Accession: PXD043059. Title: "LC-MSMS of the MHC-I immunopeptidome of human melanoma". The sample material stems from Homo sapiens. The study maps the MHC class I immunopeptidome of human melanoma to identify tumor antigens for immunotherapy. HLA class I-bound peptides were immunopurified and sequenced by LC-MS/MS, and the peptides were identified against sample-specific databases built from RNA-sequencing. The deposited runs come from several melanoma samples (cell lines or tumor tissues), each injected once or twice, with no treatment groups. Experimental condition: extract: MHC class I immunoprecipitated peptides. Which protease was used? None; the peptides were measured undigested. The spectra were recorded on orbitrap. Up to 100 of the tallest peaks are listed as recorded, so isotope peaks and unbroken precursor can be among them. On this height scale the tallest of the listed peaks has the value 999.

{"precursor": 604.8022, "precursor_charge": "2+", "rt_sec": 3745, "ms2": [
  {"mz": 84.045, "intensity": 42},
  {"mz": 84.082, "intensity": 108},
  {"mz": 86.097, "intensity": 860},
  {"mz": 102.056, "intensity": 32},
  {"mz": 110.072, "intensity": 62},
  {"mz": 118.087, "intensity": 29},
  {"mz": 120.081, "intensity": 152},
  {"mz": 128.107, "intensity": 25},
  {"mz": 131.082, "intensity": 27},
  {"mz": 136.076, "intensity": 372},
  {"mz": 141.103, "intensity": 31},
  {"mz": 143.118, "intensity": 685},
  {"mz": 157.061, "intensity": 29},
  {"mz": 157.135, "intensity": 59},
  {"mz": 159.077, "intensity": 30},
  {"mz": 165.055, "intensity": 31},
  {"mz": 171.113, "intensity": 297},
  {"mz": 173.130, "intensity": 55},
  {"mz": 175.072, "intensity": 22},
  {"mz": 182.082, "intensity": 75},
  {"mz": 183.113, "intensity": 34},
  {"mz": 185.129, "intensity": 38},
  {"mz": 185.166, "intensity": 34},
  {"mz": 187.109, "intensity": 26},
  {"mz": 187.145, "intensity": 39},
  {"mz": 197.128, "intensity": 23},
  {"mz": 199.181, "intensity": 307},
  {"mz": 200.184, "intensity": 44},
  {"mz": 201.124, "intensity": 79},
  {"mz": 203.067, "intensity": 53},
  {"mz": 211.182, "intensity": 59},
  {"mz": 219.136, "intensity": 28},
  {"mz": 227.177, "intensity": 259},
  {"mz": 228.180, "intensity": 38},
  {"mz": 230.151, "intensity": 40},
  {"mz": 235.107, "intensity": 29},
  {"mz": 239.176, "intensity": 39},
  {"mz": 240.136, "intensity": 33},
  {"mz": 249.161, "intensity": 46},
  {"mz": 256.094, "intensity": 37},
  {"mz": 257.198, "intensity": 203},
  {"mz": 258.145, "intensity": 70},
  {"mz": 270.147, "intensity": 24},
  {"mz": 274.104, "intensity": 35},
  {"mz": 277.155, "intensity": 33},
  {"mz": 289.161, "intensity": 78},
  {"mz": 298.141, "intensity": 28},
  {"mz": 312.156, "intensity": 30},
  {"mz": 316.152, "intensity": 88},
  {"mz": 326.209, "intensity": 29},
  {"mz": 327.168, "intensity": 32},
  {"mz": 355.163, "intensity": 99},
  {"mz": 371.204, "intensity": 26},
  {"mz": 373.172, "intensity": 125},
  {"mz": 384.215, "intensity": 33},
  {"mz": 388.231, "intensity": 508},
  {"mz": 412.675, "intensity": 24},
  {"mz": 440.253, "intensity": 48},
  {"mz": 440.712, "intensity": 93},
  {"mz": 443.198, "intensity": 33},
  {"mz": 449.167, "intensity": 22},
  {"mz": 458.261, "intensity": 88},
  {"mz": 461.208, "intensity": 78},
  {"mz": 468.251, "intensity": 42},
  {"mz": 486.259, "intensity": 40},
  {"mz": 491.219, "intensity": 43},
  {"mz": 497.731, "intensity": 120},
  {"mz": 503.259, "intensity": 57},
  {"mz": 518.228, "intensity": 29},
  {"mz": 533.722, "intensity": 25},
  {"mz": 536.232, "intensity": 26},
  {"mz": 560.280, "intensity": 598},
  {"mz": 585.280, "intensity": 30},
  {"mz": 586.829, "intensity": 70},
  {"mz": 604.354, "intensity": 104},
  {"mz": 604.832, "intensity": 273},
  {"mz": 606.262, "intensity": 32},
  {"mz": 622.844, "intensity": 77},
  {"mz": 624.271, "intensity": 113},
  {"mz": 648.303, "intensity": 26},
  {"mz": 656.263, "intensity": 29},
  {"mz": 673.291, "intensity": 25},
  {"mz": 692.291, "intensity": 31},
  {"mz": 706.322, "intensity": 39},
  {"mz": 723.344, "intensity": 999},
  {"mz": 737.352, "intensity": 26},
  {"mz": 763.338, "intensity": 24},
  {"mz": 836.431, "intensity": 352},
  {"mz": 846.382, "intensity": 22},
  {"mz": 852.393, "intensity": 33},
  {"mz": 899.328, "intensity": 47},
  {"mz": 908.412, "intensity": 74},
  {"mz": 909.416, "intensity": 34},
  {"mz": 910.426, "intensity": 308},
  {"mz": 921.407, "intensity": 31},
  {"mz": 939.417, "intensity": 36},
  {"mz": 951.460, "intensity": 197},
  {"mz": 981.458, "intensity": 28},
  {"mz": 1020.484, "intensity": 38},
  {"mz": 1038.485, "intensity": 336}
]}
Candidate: GLSDLYGDNRV - 99%
Formula: C51H81N15O19
Theoretical neutral mass: 1207.5833 Da
Intensity explained: 61%
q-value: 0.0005
Species: Homo sapiens
Matched peaks: imm. L/I at 86.097, y1 at 118.087, imm. Y at 136.076, a2 at 143.118, b2 at 171.113, internal-LS-CO at 173.130, internal-SD-CO at 175.072, internal-LS-H2O at 183.113, internal-LS at 201.124, internal-SD at 203.067, a3 at 230.151, b3-H2O at 240.136, internal-LY-CO at 249.161, b3 at 258.145, internal-LY at 277.155, internal-LSD-H2O at 298.141, internal-LSD at 316.152, b4-H2O at 355.163, y3-NH3 at 371.204, b4 at 373.172, y3 at 388.231, internal-GDNR at 443.198, a5 at 458.261, b5-H2O at 468.251, b5 at 486.259, y4 at 503.259, y5 at 560.280, y6-NH3 at 706.322, y6 at 723.344, y7 at 836.431, y8 at 951.460, y9-H2O at 1020.484, y9 at 1038.485